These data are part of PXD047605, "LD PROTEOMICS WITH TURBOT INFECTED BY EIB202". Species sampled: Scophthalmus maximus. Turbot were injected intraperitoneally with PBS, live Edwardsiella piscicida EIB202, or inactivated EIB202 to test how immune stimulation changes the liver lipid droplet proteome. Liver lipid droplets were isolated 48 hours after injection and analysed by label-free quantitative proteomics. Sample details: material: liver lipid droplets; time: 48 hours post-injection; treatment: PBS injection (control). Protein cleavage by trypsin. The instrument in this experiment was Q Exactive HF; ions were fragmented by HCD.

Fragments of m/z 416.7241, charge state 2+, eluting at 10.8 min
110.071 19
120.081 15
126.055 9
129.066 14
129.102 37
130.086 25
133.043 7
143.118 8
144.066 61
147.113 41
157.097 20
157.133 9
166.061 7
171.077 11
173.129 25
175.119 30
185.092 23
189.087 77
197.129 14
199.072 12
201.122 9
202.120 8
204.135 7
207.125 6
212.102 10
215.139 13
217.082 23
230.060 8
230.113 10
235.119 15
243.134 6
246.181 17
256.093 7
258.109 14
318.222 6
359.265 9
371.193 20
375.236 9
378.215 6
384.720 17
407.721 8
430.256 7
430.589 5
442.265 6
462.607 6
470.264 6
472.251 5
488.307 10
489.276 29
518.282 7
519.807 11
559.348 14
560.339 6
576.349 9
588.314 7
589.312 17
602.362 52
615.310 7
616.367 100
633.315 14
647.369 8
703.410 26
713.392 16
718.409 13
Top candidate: DTGAELVK
How sure: 0.99
Runners-up: none
Explained intensity: 41%
Order not fixed by the main ion series: D1-T2
Peak annotations: [(129.102, "y1-18"), (130.086, "y1-17"), (147.113, "y1"), (189.087, "a2"), (199.072, "b2-18"), (212.102, "internal-TGA-18"), (217.082, "b2"), (230.113, "internal-TGA"), (246.181, "y2"), (256.093, "b3-18"), (258.109, "internal-GAE"), (359.265, "y3"), (371.193, "internal-GAEL"), (407.721, "prec-18^2+"), (488.307, "y4"), (559.348, "y5"), (616.367, "y6")]